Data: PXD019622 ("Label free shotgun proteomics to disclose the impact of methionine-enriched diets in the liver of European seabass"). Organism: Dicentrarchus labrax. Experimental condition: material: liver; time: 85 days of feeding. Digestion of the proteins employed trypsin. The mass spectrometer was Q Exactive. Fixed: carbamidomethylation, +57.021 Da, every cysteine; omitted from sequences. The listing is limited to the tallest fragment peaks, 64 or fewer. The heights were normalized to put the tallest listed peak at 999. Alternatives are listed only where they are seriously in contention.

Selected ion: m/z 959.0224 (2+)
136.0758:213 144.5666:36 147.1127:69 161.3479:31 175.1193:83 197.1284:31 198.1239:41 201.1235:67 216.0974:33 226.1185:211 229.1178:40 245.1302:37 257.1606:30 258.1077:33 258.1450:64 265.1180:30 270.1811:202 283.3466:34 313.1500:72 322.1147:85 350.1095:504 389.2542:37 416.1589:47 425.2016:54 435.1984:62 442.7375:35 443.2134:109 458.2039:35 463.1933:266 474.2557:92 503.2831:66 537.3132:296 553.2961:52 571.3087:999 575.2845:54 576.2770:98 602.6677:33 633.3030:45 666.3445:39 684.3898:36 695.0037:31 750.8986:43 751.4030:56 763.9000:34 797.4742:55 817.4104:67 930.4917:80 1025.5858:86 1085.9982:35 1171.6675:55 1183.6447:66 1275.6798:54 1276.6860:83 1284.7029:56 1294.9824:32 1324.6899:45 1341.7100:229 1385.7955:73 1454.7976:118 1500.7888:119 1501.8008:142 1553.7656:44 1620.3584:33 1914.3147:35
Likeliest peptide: VGIFPQSYVELLPPTEK
Confidence: 99%
Alternative assignments: none
Mass error: +0.4 ppm
Explained intensity: 42%
Precursor neutral mass: 1916.030 Da
Residues whose order the peaks leave open: V1-I3, P5-Q6, S7-Y8, V9-E10, P14-E16
Peak labels: 136.0758 (immonium Y), 147.1127 (y1+), 258.1450 (y2-H2O+), 270.1811 (b3+), 313.1500 (int. PQS), 425.2016 (int. PPTE), 474.2557 (y4+), 553.2961 (y5-H2O+), 571.3087 (y5+), 575.2845 (int. PQSYV), 684.3898 (y6+), 750.8986 (y13++), 751.4030 (y13++ isotope), 797.4742 (y7+), 1025.5858 (y9+), 1275.6798 (y11+), 1276.6860 (y11+ isotope), 1500.7888 (y13+), 1501.8008 (y13+ isotope)